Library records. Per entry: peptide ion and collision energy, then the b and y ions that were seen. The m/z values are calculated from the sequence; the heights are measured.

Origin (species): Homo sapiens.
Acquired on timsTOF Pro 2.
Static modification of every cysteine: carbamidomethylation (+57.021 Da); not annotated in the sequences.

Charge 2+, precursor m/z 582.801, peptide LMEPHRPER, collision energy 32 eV
245.13 36 b2
374.17 62 b3
401.21 100 y3
557.32 15 y4
608.29 29 b5
764.39 88 b6
791.43 64 y6
861.44 29 b7
990.48 86 b8

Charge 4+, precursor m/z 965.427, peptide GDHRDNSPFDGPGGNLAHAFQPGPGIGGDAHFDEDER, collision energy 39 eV
834.87 17 y16++
922.91 48 b18++
1007.95 42 y19++
1031.96 72 b20++
1112.00 39 y21++
1133.45 17 y9
1173.03 41 b23++
1190.47 19 y10
1417.13 100 y28++
1421.14 48 b29++
1456.66 16 b30++

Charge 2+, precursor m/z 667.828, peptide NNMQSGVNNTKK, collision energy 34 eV
229.09 25 b2
275.21 22 y2
360.13 100 b3
376.26 14 y3
488.19 39 b4
490.30 11 y4
575.22 22 b5
604.34 60 y5
703.41 21 y6
731.31 30 b7
760.43 36 y7
847.46 32 y8
959.40 13 b9
975.52 13 y9
1060.45 33 b10
1106.56 30 y10
1188.54 27 b11

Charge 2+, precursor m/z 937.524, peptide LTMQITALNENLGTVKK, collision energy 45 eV
275.21 24 y2
346.18 19 b3
474.24 100 b4
475.32 47 y4
532.35 23 y5
587.32 7 b5
645.43 33 y6
688.37 29 b6
759.41 57 b7
759.47 27 y7
872.49 26 b8
986.53 8 b9
1002.56 19 y9
1115.64 15 y10
1186.68 15 y11
1287.73 81 y12
1400.81 16 y13
1528.87 32 y14

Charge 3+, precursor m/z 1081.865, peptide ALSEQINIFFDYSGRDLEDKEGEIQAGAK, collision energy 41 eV
515.78 17 y10++
529.26 100 b5
642.35 15 b6
773.42 60 y8
983.48 58 y18++
1301.62 78 y23++
1422.20 17 y25++
1486.72 69 y26++

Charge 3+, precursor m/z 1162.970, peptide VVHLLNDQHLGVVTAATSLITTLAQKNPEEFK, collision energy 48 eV
791.44 34 b7
1019.52 72 y8
1090.55 34 y9
1226.66 100 b11
1234.70 100 b24++
1463.27 38 y27++